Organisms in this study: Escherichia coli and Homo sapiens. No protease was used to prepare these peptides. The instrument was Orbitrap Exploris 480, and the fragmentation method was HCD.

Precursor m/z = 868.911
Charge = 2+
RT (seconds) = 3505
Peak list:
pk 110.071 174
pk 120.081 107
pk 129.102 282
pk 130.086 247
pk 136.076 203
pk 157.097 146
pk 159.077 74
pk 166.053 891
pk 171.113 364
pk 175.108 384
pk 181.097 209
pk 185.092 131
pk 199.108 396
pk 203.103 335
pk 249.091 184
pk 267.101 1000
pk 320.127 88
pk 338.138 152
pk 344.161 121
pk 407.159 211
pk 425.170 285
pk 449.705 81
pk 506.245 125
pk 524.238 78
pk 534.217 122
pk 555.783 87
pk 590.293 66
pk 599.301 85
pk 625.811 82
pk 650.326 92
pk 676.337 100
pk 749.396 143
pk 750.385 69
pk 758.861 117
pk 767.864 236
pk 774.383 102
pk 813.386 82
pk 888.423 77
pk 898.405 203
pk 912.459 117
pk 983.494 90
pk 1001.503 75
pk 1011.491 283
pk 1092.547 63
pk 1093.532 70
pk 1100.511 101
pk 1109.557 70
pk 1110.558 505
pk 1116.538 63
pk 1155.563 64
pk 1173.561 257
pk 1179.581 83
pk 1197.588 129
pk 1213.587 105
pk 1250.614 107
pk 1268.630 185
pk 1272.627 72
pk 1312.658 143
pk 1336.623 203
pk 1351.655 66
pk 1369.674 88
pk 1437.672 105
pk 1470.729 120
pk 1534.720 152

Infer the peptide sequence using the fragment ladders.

Precursor: m/z 868.911; charge: 2+; neutral mass: 1735.807 Da.

y ions read from the C-terminal end; the starting point is water plus a proton (19.018):
y1 166.053: +147.035 = M(+15.99)
y2 267.101: +101.048 = T
y3 338.138: +71.037 = A
y4 425.170: +87.032 = S
y5 524.238: +99.068 = V
y7 774.383: +250.145 = a gap, perhaps H + L/I
y8 888.423: +114.040 = N
y9 1001.503: +113.080 = L/I
y10 1116.538: +115.035 = D
y11 1173.561: +57.023 = G
y12 1336.623: +163.062 = Y
y13 1437.672: +101.049 = T
y14 1534.720: +97.048 = P
The gap from the last y ion to the whole peptide (MH+) is 202.09, which corresponds to a gap, perhaps A + M, or C + V, or T + T

We read the b series from the N-terminus, starting from a proton (1.007):
b2 203.103: +202.096 = a gap, perhaps A + M, or C + V, or T + T
b ion 1100.511: +897.408 = a stretch that the mass alone does not identify
b ion 1213.587: +113.076 = L/I
b ion 1312.658: +99.071 = V
b ion 1470.729: +158.071 = a gap, perhaps A + S, or G + T
Subtracting water and the last b ion from MH+: 248.08 = a gap, perhaps M(+15.99) + T

Across the two ladders, b 1100.511 to the complement of y 774.383: 137.07 = H

Partial sequence: [202.096]PTYGDLNHLVSATM(+15.99). Leu and Ile weigh the same, so both are written L.

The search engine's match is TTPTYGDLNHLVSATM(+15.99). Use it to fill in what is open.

TT weighs 202.095, for the gap of 202.096.
Its calculated mass is 1735.809 Da, and the precursor gives 1735.807.

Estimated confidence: confident, 99%
What each peak is: y1 +M(+15.99) = 166.05 | y2 +T = 267.10 | y3 +A = 338.14 | y4 +S = 425.17 | y5 +V = 524.24 | y7 +HL = 774.38 | y8 +N = 888.42 | y9 +L = 1001.50 | y10 +D = 1116.54 | y11 +G = 1173.56 | y12 +Y = 1336.62 | y13 +T = 1437.67 | y14 +P = 1534.72 | y14++ = 767.86 | b2 +TT = 203.10 | b10 = 1100.51 | b11 +L = 1213.59 | b12 +V = 1312.66 | b14 +SA = 1470.73 | y2-H2O = 249.09 | y3-H2O = 320.13 | y4-H2O = 407.16 | y9-H2O = 983.49 | y11-CH4SO = 1109.56 | y12-CH4SO = 1272.63 | y14-H2O++ = 758.86 | b2-H2O = 185.09 | a2 = 175.11 | int SA = 159.08 | int TP-CO = 171.11 | int TP-H2O = 181.10 | int TP = 199.11 | int PTYGD = 534.22 | Imm-H = 110.07 | Imm-Y = 136.08